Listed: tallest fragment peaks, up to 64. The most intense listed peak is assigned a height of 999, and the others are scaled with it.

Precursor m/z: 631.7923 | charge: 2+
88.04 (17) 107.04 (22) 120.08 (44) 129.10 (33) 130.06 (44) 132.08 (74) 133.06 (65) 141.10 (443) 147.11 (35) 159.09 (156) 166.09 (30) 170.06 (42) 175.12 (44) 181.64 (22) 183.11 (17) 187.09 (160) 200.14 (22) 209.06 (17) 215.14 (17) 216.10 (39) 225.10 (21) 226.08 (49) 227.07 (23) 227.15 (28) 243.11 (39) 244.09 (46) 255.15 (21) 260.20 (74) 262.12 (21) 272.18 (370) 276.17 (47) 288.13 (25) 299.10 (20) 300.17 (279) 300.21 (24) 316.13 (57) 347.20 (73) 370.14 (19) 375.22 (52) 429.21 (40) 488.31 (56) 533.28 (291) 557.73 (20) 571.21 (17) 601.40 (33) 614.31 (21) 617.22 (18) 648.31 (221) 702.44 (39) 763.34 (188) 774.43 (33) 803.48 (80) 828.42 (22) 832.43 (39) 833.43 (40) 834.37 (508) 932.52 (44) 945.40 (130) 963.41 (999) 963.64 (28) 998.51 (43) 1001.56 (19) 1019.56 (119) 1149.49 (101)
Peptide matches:
1. LWEADDWATR (prob. 0.99)
Modified residues: none
Precursor error: -2.1 ppm
Matched intensity: 61%
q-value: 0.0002
Residues the ladder does not order: none
Interpreted peaks:
- y_1, 175.12
- y_2, 276.17
- y_3, 347.20
- y_4, 533.28
- y_5, 648.31
- y_6, 763.34
- y_7, 834.37
- y_8, 963.41
- y_9, 1149.49
- b_2, 300.17
- b_3, 429.21
- y_8-H2O, 945.40
- a_2, 272.18
- int(WE-CO), 288.13
- int(WE), 316.13
- imm D, 88.04
- imm W, 159.09

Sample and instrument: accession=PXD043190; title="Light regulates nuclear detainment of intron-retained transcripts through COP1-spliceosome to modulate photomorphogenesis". Organism of origin: Arabidopsis thaliana. Recorded for this sample: genotype: DCS2 overexpression (YFP tag); treatment: immunoprecipitation bait DCS2 (YFP tag). For digestion, trypsin was used. The measurements used Orbitrap Fusion as the mass spectrometer and HCD for fragmentation.